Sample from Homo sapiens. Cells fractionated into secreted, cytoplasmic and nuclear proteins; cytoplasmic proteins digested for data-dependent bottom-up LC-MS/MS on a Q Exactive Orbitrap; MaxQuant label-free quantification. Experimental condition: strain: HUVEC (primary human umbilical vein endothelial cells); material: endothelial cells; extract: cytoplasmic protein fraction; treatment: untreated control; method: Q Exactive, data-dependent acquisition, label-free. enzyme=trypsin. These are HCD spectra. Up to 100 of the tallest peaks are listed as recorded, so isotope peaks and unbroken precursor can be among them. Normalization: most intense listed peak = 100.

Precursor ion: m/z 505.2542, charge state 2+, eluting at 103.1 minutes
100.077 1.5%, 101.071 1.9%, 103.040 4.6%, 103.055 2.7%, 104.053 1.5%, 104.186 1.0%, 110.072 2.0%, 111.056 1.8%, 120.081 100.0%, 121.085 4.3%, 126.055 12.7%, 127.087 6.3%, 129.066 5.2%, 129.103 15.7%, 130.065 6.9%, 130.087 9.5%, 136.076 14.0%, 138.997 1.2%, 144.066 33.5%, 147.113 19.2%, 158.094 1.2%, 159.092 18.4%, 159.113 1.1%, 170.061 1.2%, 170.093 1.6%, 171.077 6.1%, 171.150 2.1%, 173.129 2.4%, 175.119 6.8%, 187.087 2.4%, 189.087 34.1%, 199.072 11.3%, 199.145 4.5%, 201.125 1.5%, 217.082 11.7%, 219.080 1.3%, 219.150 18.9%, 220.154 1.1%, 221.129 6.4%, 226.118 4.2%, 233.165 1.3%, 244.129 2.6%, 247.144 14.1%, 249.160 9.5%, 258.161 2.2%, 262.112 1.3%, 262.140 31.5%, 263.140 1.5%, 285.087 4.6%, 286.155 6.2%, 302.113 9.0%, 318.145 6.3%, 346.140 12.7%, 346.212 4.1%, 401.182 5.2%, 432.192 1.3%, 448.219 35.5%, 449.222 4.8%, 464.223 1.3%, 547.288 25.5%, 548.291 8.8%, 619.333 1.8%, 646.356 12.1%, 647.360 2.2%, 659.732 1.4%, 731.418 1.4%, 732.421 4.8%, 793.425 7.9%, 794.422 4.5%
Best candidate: DTFVVWDK
Confidence: 0.99
Other contenders: none in contention
PTMs: none | Molecular formula: C48H68N10O14 | Calculated monoisotopic mass: 1008.4916 Da | Error: +2.2 ppm | Bonds covered: 6 of 7 | Protein's organism: Homo sapiens | Order taken from the database: D1-T2
Peak annotations:
  120.081 Imm-F
  121.085 Imm-F M+1
  129.103 y1-H2O
  130.087 y1-NH3
  147.113 y1
  159.092 Imm-W
  171.150 int. VV-CO
  189.087 a2
  199.072 b2-H2O
  199.145 int. VV
  217.082 b2
  219.150 int. FV-CO
  220.154 int. FV-CO M+1
  244.129 y2-H2O
  247.144 int. FV
  258.161 int. VW-CO
  262.140 y2
  286.155 int. VW
  302.113 int. WD
  346.140 b3-H2O
  346.212 int. FVV
  401.182 int. VWD
  448.219 y3
  449.222 y3 M+1
  547.288 y4
  548.291 y4 M+1
  646.356 y5
  647.360 y5 M+1
  793.425 y6
  794.422 y6 M+1